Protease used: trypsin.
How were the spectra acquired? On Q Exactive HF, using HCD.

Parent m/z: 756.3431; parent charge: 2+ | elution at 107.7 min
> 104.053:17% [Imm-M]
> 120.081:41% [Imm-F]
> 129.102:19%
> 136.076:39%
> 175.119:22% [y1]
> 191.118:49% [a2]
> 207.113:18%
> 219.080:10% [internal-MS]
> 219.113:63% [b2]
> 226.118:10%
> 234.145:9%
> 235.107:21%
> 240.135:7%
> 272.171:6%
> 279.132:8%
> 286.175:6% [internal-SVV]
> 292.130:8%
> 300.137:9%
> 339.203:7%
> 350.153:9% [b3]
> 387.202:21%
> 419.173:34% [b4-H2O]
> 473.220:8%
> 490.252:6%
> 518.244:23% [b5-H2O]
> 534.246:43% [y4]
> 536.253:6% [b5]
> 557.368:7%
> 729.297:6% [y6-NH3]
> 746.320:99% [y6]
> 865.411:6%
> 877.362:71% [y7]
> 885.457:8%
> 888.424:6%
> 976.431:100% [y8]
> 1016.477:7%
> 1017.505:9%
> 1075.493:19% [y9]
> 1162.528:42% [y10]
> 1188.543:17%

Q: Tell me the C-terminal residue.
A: R (arginine).

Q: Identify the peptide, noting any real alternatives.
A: AFMSVVMPDNMNR
Chance of being right: 99%

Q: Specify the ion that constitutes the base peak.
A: The peak at m/z 976.431 comes from y8, that is, the last 8 residues (VMPDNMNR), charge 1+.

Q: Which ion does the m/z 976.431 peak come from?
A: The peak at m/z 976.431 comes from y8, that is, the last 8 residues (VMPDNMNR), charge 1+.

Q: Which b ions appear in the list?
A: b2, b3 and b5.

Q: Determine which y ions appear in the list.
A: y1, y4, y6, y7, y8, y9 and y10.